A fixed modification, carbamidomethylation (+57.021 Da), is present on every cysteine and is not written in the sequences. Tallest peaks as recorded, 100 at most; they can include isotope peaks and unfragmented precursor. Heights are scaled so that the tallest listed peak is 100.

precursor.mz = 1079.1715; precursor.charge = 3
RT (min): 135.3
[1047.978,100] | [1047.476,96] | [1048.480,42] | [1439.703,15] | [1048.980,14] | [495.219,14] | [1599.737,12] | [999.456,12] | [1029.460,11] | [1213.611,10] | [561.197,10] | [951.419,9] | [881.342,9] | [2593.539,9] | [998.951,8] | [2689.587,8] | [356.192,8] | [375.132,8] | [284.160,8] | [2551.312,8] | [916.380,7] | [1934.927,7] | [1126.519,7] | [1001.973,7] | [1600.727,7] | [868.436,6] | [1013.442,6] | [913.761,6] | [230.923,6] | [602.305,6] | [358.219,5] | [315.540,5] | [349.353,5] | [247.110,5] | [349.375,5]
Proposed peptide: DACDVLNQLIPPGQDCPEPLHTYGLPCR - fairly high, 90%
Modifications: only the fixed ones | Molecular formula: C138H215N39O45S3 | Explained intensity: 76% | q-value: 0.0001 | Measured neutral mass: 3234.493 Da | Order not fixed by the main ion series: D1-V5, L6-Q8, P12-D15, P17-E18, P19-Y23, G24-R28
Peak identities: 602.305: y5 | 1213.611: y10 | 1439.703: y12 | 1599.737: y13 | 998.951: y17(2+) | 1047.476: y18(2+) | 561.197: b5 | 916.380: b8 | 1029.460: b9 | 356.192: internal LNQ | 375.132: internal CDV | 495.219: internal PPGQD | 999.456: y17(2+) isotope | 1047.978: y18(2+) isotope | 1048.480: y18(2+) 2nd isotope | 1048.980: y18(2+) 3rd isotope | 1600.727: y13 isotope

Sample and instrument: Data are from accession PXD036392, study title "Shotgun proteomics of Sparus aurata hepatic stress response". Organism of origin: Sparus aurata. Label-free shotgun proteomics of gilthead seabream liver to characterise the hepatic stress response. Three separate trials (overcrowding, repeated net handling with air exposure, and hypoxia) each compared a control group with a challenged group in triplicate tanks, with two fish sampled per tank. Experimental condition: material: liver; trial: net handling; time: 45 days. Protease used: trypsin. Instrument | Q Exactive.